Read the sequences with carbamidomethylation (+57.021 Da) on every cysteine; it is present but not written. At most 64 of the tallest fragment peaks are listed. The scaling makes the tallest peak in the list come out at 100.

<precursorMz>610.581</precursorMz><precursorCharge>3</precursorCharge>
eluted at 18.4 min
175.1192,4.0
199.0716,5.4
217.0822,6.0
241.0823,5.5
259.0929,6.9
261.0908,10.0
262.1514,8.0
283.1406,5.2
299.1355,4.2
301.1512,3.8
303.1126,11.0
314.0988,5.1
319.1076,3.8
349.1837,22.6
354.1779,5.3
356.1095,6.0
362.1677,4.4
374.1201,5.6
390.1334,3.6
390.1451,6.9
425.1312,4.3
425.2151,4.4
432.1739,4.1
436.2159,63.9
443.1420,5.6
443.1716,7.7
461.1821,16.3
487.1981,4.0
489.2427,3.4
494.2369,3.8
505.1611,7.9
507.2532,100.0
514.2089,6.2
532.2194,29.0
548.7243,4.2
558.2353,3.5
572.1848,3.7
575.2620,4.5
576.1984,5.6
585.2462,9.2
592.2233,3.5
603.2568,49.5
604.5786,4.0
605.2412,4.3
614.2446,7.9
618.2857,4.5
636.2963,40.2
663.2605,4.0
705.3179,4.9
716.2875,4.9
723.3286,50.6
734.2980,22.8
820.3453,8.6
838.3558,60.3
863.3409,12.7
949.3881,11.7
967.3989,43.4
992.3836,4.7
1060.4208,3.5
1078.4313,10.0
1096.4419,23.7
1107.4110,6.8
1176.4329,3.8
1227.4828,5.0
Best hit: AACSAAAMEEDSEASSSR [confident, 99%]
Modified residues: only the fixed ones
Formula: C68H112N22O33S2
Calculated mass: 1828.7204 Da
Cleavages seen: 15 of 17
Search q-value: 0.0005
Taxon: Homo sapiens
Stretches of unproven order: A1-C3
Peak labels: y5 at 507.2532, y4 at 436.2159, y8 at 838.3558, y7 at 723.3286, b7 at 603.2568, y9 at 967.3989, y6 at 636.2963, b6 at 532.2194, y10 at 1096.4419, b8 at 734.2980, y3 at 349.1837, b5 at 461.1821, b9 at 863.3409, y9-H2O at 949.3881, b3 at 303.1126, y10-H2O at 1078.4313, internal ME at 261.0908, b7-H2O at 585.2462, y8-H2O at 820.3453, y2 at 262.1514, internal MEED at 505.1611, y11++ at 614.2446, b5-H2O at 443.1716, internal EE at 259.0929, b4 at 390.1451, b11 at 1107.4110, b6-H2O at 514.2089, internal EED-H2O at 356.1095, internal SE at 217.0822, internal EED at 374.1201, internal EE-H2O at 241.0823, internal SE-H2O at 199.0716, y11 at 1227.4828, y7-H2O at 705.3179, b8-H2O at 716.2875, b10 at 992.3836, a7 at 575.2620, y6-H2O at 618.2857, y7++ at 362.1677, y11-H2O++ at 605.2412, y10++ at 548.7243, precursor-H2O+++ at 604.5786, y1 at 175.1192, b12-H2O at 1176.4329, internal SAAA at 301.1512, internal ACS at 319.1076, internal MEE at 390.1334, y5-H2O at 489.2427

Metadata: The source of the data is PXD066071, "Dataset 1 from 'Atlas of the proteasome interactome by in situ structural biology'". Taxon: Homo sapiens. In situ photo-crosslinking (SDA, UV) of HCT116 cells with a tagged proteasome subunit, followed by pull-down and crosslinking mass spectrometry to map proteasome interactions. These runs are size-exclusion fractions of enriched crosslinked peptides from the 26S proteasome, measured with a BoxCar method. The sample: treatment: in situ SDA crosslinking with UV; fraction: SEC fraction 9. Protease used: trypsin. Note that the instrument was Orbitrap Eclipse.